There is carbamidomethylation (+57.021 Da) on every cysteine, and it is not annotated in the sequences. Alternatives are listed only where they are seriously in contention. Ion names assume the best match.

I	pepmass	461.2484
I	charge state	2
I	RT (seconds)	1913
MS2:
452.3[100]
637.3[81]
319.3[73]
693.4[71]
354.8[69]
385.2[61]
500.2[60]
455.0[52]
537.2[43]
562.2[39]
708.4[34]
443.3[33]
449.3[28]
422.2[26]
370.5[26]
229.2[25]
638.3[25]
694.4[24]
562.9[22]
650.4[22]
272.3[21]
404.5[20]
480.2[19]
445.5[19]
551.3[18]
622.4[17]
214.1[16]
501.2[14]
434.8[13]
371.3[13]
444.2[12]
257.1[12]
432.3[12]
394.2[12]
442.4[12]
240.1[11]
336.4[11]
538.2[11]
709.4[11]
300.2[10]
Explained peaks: 272.3 -> y2 +PR, 385.2 -> y3 +L, 500.2 -> y4 +D, 637.3 -> y5 +H, 319.3 -> y5++, 708.4 -> y6 +A, 354.8 -> y6++, 214.1 -> b3 +GGV, 422.2 -> b5 +AH, 537.2 -> b6 +D, 650.4 -> b7 +L, 257.1 -> a4, 394.2 -> a5, 622.4 -> a7, 452.3 -> precursor-H2O++, 501.2 -> y4 M+1, 538.2 -> b6 M+1, 638.3 -> y5 M+1, 709.4 -> y6 M+1
Possible identities:
  GGVAHDLPR (0.99)
Chemical formula: C39H64N14O12
Error: -0.6 ppm
Intensity explained: 59%
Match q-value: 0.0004
Organism: Escherichia coli
Observed mass: 920.482 Da

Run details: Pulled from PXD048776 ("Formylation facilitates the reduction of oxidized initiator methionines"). Sampled organism(s): Escherichia coli. Sample conditions: method: C18 nanoLC, Orbitrap Fusion Lumos, positive mode, DDA CID. Cleavage enzyme: trypsin. Peptides were fragmented with CID. Fragments were measured at unit resolution, so match them within 0.5 m/z.